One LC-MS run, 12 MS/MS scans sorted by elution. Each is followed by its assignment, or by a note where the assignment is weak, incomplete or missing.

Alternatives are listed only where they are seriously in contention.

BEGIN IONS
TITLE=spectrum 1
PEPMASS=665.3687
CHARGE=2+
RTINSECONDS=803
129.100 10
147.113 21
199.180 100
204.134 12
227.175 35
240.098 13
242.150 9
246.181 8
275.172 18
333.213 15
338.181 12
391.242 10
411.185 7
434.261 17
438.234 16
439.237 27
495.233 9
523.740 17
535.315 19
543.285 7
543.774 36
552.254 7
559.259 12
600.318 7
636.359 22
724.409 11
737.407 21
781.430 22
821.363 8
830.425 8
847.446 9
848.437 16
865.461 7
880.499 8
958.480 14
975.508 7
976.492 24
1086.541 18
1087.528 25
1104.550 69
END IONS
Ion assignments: none
Peptide: unassigned

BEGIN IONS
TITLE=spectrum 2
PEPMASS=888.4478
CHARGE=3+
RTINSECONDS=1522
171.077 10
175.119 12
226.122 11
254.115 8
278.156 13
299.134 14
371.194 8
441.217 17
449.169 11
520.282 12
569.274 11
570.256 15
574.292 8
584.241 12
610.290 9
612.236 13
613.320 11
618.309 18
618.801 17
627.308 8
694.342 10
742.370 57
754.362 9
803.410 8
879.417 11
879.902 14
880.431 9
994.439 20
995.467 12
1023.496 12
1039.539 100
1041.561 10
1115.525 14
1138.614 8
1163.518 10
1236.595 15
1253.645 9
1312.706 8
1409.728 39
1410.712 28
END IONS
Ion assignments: y6 = 574.29 | y8 +PA = 742.37 | y11 +PSL = 1039.54 | y11++ = 520.28 | y12 +V = 1138.61 | y13++ +S = 613.32 | y15 +PS = 1409.73 | b11++ = 627.31 | b11-NH3 = 1236.60 | b11-H2O++ = 618.31 | b11-NH3++ = 618.80 | b14-NH3++ = 754.36 | b15-H2O++ = 803.41 | int(GSGP) = 299.13 | int(VPSS) = 371.19
Peptide: QDEKDKPQANVPSSVPSLPAGSGPEK picked at isotope +1 (toss-up)

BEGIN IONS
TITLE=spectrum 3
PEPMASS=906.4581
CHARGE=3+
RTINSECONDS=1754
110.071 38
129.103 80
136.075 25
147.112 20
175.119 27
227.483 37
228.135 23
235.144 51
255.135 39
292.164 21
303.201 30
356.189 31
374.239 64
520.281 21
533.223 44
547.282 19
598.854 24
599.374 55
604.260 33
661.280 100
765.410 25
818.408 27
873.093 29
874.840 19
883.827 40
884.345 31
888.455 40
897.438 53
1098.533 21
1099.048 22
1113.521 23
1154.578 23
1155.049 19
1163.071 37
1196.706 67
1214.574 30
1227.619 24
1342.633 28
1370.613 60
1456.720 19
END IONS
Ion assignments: y1 +K = 147.11 | y5 = 599.37 | y10 = 1196.71 | y10++ = 598.85 | y19++ = 1098.53 | y20++ +E = 1163.07 | y21+++ +K = 818.41 | b4 = 520.28 | y1-H2O = 129.10 | y15-H2O++ = 888.46 | a2 = 235.14 | imm(H) = 110.07 | imm(Y) = 136.08
Peptide: VYKEDDTATEETHPVSWKPEIIK picked at isotope +2 (toss-up)

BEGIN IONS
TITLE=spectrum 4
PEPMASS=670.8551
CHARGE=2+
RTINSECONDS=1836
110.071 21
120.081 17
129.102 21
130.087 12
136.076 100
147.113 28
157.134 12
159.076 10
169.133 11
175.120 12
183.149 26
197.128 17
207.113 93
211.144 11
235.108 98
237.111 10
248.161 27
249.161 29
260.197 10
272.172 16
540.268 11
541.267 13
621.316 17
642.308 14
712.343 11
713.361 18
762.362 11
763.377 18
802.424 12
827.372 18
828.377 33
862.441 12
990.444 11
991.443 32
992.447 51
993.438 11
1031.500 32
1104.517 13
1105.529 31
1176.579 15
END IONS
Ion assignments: y1 +K = 147.11 | y2 +L = 260.20 | y8 = 802.42 | y10 +ND = 1031.50 | y12++ +PI = 621.32 | b2 +VP = 197.13 | y1-H2O = 129.10 | y1-NH3 = 130.09 | b12-H2O = 1176.58 | a2 = 169.13
Peptide: VPINDGN(deam)GEAILK (very likely) / VPIN(deam)DGNGEAILK (long shot)
Positional isomers that this scan does not fully resolve.
Modified residues: deamidation on N7 | Chemical formula: C58H97N15O21 | Mass error: -2.0 ppm | Protein's organism: Bos taurus

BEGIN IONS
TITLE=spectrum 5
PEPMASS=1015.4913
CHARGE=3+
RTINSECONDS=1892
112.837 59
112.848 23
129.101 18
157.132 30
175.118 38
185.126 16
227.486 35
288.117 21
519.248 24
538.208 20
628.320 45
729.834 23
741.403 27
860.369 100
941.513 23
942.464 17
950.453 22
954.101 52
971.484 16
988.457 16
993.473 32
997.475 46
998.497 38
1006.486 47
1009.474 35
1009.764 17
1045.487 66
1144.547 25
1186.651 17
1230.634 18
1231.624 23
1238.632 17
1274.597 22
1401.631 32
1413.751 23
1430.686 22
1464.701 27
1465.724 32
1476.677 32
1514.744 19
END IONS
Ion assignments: y1 +R = 175.12 | y5 = 519.25 | y8 +PED = 860.37 | y9 +K = 988.46 | y10 +G = 1045.49 | y11 +V = 1144.55 | b2 +AL = 185.13 | b10 = 1009.47 | b14 = 1401.63 | b15 +I = 1514.74 | b18++ +QQE = 950.45 | a2 = 157.13 | int(ESA) = 288.12
Peptide: ALPGAARPC(cam)DSGTFIQQEVGKPEDESAGR picked at isotope +1 (very likely)
Modified residues: carbamidomethylation on C9 | Chemical formula: C127H203N39O46S | Protein's organism: Bos taurus

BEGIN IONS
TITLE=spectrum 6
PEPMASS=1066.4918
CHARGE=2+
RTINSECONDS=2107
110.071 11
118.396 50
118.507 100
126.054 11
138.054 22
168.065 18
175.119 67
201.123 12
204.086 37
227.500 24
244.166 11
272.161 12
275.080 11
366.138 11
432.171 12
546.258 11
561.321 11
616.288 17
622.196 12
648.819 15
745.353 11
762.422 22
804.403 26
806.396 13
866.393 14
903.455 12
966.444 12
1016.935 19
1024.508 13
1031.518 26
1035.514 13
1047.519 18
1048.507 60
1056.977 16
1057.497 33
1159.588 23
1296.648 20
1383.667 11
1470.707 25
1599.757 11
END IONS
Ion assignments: y1 +R = 175.12 | y6 = 804.40 | y7 +V = 903.46 | y8 +Q = 1031.52 | y9 +Q = 1159.59 | y10 +H = 1296.65 | y10++ = 648.82 | y11 +S = 1383.67 | y12 +S = 1470.71 | y13 +E = 1599.76 | b2 +SL = 201.12 | b3 +A = 272.16 | a3 = 244.17 | precursor-H2O++ = 1056.98 | precursor-NH3++ = 1057.50 | imm(H) = 110.07
Peptide: SLAEMESSHQQVMQELQR picked at isotope +1 (near certain)
Modified residues: none | Chemical formula: C86H143N27O32S2 | Protein's organism: Bos taurus

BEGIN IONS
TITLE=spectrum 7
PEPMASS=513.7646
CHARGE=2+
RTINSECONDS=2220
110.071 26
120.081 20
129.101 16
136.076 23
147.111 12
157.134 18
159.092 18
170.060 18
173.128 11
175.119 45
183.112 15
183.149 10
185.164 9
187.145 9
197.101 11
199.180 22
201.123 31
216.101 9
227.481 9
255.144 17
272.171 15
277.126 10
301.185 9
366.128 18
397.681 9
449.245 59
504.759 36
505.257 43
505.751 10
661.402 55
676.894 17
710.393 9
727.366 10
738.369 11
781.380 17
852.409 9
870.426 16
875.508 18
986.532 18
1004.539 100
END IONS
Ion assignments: y1 +R = 175.12 | y2 +P = 272.17 | y5 +LYL = 661.40 | b3 +E(na)VD = 366.13 | b7 = 852.41 | y2-NH3 = 255.14 | precursor-H2O++ = 504.76 | precursor-NH3++ = 505.26 | imm(Y) = 136.08
Peptide: EVDLYLPR plus a sodium ion in place of a proton (+21.982 Da), site not determined (very likely)

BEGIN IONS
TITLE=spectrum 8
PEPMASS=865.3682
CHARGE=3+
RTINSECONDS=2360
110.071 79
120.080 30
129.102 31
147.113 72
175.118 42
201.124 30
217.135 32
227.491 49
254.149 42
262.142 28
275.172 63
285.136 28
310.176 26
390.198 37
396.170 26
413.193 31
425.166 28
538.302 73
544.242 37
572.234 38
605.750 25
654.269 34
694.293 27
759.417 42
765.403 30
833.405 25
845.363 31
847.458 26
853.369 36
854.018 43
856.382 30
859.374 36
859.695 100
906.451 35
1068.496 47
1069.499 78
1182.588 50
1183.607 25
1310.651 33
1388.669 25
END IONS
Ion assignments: y1 +K = 147.11 | y3 +GA = 275.17 | y4 +D = 390.20 | b3 +QFH = 413.19 | b10++ = 654.27 | y1-H2O = 129.10 | y2-NH3 = 201.12 | b3-NH3 = 396.17 | precursor-H2O+++ = 859.37 | precursor-NH3+++ = 859.70 | imm(H) = 110.07 | imm(F) = 120.08
Peptide: QFHFHWGITDDC(cam)GSEHLVDGAK plus a potassium ion in place of a proton (+37.956 Da), site not determined (toss-up)

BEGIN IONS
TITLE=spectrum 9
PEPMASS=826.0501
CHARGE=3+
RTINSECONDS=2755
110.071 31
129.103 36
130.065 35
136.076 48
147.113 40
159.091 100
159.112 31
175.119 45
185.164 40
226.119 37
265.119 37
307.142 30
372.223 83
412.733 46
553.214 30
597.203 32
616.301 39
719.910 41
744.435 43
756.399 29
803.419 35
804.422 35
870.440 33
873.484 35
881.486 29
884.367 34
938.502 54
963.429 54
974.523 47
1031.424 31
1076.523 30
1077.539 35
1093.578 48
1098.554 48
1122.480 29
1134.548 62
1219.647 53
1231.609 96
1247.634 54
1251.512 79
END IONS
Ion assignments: y1 +K = 147.11 | y3 +PQ = 372.22 | y8++ = 412.73 | y9 +G = 881.49 | y10 +G = 938.50 | b6 = 597.20 | b11 = 1122.48 | b12 +E = 1251.51 | y1-H2O = 129.10 | imm(H) = 110.07 | imm(W) = 159.09
Peptide: C(pyrocam)SATGHPMPSLEWTGGPGGQLPQK (long shot)

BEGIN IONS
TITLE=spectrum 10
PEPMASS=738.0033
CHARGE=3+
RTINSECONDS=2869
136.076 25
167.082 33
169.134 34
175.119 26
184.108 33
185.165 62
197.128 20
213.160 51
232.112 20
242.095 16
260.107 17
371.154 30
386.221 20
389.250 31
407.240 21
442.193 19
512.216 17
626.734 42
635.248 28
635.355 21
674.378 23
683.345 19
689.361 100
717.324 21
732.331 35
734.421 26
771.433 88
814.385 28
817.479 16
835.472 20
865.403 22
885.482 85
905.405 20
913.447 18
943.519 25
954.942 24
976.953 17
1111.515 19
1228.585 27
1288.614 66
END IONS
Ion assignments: y1 +R = 175.12 | y3 +LT = 389.25 | y6 +GID = 674.38 | y7 +P = 771.43 | y7++ = 386.22 | y9 +AT = 943.52 | y18++ = 976.95 | b2 +QM = 260.11 | b2-H2O = 242.10 | a2 = 232.11 | precursor-NH3+++ = 732.33
Peptide: QMVGQVNVEMDATPGIDLTR plus a calcium ion in place of two protons (+37.947 Da), site not determined (toss-up)

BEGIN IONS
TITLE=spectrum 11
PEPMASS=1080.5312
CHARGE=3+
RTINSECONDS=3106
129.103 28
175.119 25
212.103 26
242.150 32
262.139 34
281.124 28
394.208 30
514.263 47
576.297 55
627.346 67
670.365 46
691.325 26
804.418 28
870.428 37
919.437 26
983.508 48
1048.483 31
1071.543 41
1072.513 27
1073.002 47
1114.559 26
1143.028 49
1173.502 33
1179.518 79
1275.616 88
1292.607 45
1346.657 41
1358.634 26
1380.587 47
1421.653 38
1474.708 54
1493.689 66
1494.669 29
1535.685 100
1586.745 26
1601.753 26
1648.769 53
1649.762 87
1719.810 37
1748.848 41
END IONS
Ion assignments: y1 +R = 175.12 | y13 = 1275.62 | y14 +A = 1346.66 | y16 +GA = 1474.71 | y21++ = 1048.48
Peptide: GPHVPSSPTALVYTDELGAAGGSGLEEEASALR picked at isotope +1 (toss-up)

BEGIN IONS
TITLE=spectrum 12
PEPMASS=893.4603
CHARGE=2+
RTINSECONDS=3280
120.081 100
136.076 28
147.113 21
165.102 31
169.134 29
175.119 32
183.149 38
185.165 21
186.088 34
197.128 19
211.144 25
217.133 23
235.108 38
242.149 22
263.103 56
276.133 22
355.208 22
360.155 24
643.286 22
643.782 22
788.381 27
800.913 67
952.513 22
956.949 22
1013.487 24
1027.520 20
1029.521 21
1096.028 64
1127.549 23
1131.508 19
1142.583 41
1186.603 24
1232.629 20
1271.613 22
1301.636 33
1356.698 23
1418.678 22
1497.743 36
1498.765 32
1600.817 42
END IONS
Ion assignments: none
Peptide: no confident match

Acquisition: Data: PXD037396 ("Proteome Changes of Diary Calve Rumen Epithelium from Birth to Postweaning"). The biological material was derived from Bos taurus. The sample: strain: Holstein; material: rumen epithelium. Digested with trypsin. Acquisition: HCD on Q Exactive HF.